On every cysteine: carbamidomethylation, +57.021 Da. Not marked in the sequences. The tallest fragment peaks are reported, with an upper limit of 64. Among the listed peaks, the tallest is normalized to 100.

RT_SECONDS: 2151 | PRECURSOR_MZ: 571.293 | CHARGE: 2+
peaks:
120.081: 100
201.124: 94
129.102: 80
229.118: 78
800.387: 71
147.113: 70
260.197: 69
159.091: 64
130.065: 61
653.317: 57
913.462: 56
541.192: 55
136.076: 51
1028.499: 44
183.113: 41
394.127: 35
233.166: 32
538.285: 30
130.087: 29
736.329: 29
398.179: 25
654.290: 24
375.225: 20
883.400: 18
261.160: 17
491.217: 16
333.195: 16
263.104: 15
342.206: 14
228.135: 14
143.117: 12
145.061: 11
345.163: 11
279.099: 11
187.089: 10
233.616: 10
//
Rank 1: LDLFDYDIK
Est. probability: 99%
Monoisotopic mass: 1140.5703 Da; Share of listed intensity explained: 75%; Backbone bonds with an ion: 8 of 8; Measured neutral mass: 1140.571 Da
Peak annotations:
Imm-F	120.08
y1-H2O	129.10
y1-NH3	130.09
Imm-Y	136.08
y1	147.11
a2	201.12
b2	229.12
internal-LF-CO	233.17
y2	260.20
internal-LF	261.16
internal-FD	263.10
internal-DY	279.10
b3	342.21
y3	375.23
internal-DYD	394.13
internal-DLFD	491.22
y4	538.29
internal-FDYD	541.19
y5	653.32
y6	800.39
y7	913.46
y8	1028.50

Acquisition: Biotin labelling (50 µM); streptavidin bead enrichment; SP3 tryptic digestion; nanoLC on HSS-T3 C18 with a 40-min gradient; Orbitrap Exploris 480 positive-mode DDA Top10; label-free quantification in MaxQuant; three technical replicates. The sample: organism: Plasmodium falciparum; strain: NF54; extract: streptavidin pull-down of biotinylated proteins; method: nanoLC-MS/MS Orbitrap Exploris 480 DDA positive mode. The peptides come from proteins digested with trypsin. Fragmentation technique: HCD.